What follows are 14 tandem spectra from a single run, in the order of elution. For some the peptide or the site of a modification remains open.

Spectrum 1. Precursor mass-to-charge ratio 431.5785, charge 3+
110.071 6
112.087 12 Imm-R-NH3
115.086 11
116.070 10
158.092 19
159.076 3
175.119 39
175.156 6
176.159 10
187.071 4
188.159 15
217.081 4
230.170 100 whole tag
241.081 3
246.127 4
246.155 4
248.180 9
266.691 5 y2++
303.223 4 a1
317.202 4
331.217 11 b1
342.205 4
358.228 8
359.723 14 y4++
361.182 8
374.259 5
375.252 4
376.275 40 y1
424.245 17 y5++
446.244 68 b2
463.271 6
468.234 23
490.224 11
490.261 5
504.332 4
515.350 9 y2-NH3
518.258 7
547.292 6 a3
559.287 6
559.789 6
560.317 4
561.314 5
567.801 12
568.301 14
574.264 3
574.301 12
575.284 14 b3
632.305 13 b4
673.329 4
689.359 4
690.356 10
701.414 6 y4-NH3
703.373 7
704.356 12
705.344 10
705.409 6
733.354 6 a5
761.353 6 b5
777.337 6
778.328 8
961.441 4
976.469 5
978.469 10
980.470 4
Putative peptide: (tmt)-TDEGERK(tmt)
P(correct): 60%
Competing matches: (tmt)-SEEGERK(tmt) (25%); something else (15%)
Precursor neutral mass: 1291.714 Da

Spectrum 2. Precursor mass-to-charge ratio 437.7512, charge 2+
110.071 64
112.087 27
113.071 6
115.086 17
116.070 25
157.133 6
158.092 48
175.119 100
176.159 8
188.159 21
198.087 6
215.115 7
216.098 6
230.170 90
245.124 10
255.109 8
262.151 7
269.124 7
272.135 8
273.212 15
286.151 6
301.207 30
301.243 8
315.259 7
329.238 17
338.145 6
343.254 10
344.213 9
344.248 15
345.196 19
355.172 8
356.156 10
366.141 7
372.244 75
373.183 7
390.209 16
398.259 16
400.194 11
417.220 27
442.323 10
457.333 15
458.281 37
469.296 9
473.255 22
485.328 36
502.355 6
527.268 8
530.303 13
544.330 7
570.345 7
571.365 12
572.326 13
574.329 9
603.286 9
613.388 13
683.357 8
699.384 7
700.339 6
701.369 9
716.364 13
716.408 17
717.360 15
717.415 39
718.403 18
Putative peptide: no confident match
Precursor neutral mass: 873.488 Da

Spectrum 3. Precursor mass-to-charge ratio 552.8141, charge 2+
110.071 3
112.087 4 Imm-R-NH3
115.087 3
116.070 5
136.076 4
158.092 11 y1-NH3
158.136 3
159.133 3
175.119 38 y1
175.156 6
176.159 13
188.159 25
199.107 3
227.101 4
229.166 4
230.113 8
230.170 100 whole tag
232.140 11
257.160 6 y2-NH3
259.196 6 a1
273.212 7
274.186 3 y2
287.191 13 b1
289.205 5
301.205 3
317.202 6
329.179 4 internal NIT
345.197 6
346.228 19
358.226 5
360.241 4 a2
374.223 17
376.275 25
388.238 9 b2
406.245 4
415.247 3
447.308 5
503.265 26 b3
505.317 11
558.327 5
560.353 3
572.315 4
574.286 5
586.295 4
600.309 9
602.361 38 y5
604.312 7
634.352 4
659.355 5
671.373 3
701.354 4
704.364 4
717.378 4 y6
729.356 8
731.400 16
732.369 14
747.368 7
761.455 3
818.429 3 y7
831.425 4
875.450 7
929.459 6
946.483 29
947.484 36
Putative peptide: (tmt)-GTDNITVR
P(correct): 50%
Competing matches: something else (50%)
Precursor neutral mass: 1103.614 Da

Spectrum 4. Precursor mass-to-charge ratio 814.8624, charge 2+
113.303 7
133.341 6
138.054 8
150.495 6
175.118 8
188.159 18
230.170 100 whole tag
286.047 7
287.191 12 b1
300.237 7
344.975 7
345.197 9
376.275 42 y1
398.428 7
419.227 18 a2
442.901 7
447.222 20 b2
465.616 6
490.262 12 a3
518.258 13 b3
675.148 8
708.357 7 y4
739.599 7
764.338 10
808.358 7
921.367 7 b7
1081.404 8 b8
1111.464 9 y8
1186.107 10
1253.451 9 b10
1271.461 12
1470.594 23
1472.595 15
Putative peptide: (tmt)-GC(cam)AGGC(cam)EC(cam)GDK(tmt)
P(correct): 75%
Competing matches: something else (25%)
Precursor neutral mass: 1627.710 Da

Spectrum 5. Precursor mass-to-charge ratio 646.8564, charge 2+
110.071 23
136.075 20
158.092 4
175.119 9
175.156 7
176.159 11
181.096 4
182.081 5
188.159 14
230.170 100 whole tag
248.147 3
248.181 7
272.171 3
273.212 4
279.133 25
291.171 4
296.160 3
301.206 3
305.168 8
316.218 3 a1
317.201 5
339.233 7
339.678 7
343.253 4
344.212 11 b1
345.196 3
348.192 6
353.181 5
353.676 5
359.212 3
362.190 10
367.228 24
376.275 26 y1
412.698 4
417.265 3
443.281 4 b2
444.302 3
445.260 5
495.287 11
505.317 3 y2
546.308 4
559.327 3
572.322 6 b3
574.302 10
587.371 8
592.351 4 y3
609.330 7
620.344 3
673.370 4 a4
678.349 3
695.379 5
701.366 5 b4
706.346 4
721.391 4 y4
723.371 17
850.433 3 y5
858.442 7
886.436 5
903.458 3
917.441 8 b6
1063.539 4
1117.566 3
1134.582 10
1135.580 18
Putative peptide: (tmt)-NVEESEK(tmt)
P(correct): 90%
Molecular formula: C49[13C]8H95N11[15N]2O20; Mass error: -3.3 ppm; Precursor neutral mass: 1291.698 Da; Residues the ladder does not order: none

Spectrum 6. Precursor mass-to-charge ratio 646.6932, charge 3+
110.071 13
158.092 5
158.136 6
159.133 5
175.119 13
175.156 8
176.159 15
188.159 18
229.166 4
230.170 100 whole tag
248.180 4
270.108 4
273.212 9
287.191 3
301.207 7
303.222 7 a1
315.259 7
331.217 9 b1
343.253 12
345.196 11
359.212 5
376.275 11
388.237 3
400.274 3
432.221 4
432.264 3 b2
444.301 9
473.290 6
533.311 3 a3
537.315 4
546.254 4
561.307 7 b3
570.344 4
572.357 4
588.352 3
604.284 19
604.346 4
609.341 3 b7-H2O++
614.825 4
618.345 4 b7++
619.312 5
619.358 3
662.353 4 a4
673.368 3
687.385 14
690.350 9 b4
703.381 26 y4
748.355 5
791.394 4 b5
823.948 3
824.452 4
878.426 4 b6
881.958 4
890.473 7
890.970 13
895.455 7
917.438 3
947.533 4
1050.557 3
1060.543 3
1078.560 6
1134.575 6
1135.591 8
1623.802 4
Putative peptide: (tmt)-TTEETSK(tmt)PK(tmt)DD
P(correct): 90%
Molecular formula: C74[13C]12H143N16[15N]3O30; Mass error: +0.8 ppm; Precursor neutral mass: 1937.058 Da; Residues the ladder does not order: P8-D11

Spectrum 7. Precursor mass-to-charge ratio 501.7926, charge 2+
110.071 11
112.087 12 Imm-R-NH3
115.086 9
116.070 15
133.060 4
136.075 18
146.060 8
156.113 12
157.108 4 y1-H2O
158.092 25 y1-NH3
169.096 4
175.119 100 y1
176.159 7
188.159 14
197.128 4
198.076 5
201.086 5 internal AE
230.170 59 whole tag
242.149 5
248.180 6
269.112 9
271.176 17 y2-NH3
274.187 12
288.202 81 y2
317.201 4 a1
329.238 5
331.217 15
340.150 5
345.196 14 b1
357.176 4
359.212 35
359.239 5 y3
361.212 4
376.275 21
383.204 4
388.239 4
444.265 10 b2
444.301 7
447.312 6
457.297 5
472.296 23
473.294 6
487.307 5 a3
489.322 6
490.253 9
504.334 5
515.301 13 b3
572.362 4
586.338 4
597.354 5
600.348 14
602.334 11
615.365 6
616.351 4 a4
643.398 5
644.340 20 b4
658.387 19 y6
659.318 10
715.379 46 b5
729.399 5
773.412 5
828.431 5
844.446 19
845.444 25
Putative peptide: (tmt)-DVAEALR
P(correct): 75%
Competing matches: something else (25%)
Precursor neutral mass: 1001.571 Da

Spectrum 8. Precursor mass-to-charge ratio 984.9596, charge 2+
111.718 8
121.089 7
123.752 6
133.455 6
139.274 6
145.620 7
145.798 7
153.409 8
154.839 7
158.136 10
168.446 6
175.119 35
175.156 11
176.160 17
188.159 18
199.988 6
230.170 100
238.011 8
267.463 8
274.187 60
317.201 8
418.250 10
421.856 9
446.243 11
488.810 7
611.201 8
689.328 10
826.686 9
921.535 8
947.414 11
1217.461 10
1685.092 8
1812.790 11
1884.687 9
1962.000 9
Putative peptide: unknown
Precursor neutral mass: 1967.905 Da

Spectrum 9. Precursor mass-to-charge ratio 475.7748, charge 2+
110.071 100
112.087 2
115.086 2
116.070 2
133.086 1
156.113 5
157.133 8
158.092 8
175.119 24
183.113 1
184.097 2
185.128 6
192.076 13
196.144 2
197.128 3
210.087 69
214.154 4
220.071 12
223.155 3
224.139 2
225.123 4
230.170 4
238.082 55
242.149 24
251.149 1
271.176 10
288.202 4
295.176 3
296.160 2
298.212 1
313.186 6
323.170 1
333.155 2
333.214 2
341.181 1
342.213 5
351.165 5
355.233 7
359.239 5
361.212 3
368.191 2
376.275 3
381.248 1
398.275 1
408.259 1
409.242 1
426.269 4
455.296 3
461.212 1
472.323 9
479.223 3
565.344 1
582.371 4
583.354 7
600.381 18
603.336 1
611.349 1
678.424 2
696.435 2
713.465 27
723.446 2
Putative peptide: none found
Precursor neutral mass: 949.535 Da

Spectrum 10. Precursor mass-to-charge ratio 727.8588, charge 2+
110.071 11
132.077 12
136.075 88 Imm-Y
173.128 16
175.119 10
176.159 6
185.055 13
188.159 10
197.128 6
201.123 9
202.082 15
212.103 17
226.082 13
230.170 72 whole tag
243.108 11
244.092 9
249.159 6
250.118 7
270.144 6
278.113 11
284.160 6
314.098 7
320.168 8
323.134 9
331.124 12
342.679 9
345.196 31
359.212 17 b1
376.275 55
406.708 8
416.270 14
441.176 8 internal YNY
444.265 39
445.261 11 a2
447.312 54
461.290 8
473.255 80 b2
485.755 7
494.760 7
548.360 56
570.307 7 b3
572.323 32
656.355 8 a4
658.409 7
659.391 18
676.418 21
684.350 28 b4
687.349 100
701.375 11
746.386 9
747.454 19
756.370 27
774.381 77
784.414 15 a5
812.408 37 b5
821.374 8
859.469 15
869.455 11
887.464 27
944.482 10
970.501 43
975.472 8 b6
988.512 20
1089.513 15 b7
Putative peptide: (tmt)-ENPNQYNYIA
P(correct): 85%
Competing matches: something else (15%)
Molecular formula: C62[13C]4H96N15[15N]O21; Mass error: -0.7 ppm; Precursor neutral mass: 1453.703 Da; Residues the ladder does not order: Y8-A10

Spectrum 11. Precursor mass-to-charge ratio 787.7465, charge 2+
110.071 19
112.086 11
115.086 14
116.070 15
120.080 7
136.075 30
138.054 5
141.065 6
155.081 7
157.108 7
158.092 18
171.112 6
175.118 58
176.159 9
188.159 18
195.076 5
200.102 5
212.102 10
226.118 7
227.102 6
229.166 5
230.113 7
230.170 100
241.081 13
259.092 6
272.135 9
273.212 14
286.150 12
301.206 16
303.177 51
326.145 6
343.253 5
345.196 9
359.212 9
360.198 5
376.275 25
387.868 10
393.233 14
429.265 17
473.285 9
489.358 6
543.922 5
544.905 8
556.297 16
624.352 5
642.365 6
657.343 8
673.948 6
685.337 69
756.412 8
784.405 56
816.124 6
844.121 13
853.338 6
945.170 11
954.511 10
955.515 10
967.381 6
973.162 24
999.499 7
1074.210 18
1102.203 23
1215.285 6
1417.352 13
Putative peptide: not identified
Precursor neutral mass: 1573.478 Da

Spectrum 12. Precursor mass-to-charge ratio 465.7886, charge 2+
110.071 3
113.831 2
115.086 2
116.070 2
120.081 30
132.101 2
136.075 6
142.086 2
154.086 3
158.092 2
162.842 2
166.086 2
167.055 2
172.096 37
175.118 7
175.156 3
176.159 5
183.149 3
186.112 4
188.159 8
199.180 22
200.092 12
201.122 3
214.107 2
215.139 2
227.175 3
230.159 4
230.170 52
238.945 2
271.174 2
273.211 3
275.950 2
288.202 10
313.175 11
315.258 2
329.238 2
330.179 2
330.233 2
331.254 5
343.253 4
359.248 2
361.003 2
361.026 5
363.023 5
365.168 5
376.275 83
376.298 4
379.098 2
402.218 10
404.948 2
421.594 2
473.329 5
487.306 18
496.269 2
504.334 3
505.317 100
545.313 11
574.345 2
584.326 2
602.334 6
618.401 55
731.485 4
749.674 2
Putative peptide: unknown
Precursor neutral mass: 929.563 Da

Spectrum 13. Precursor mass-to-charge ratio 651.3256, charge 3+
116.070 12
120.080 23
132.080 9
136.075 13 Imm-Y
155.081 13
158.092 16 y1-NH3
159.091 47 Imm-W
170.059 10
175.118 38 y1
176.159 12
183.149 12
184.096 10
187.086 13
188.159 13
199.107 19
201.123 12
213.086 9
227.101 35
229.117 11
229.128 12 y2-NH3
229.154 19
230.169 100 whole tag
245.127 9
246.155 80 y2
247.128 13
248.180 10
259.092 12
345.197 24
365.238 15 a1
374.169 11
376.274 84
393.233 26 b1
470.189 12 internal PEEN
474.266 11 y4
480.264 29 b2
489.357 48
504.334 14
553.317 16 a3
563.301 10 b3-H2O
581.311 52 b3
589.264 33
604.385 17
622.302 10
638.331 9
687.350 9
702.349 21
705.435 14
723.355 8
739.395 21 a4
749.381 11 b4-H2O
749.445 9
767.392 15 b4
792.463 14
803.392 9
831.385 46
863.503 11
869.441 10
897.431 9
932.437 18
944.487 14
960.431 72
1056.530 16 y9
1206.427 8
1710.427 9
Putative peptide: (tmt)-YSTWEPEENILDAR
P(correct): 95%
Molecular formula: C84[13C]4H131N20[15N]O29; Mass error: +1.2 ppm; Precursor neutral mass: 1950.955 Da; Residues the ladder does not order: P6-I10, L11-D12

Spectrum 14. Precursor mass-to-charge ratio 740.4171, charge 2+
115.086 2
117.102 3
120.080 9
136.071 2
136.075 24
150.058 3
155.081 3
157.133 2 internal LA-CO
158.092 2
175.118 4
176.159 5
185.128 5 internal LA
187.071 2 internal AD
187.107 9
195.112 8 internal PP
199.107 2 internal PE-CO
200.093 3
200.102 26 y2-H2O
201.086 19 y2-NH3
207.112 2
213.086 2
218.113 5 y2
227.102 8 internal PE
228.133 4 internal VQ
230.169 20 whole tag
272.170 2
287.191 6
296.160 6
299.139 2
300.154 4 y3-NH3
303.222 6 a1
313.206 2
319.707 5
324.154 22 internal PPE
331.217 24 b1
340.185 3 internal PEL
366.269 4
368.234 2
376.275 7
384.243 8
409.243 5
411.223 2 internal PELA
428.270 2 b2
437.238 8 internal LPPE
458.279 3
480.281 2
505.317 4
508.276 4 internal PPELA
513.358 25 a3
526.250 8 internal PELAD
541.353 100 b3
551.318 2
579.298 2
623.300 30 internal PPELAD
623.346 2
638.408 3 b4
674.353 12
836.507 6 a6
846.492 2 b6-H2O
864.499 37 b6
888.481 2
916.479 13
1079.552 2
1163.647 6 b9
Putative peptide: (tmt)-TPLPPELADVQA
P(correct): 90%
Molecular formula: C64[13C]4H111N14[15N]O21; Mass error: +0.9 ppm; Precursor neutral mass: 1478.820 Da; Residues the ladder does not order: P5-E6, L7-D9, Q11-A12

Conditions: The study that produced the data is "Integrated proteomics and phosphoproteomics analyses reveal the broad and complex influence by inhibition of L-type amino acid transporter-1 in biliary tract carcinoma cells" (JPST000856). The sample under study is from Homo sapiens. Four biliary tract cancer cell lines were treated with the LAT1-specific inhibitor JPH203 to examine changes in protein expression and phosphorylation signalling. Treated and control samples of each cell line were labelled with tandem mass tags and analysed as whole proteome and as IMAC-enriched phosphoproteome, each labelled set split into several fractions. The sample was digested using trypsin. Data acquired on Q Exactive.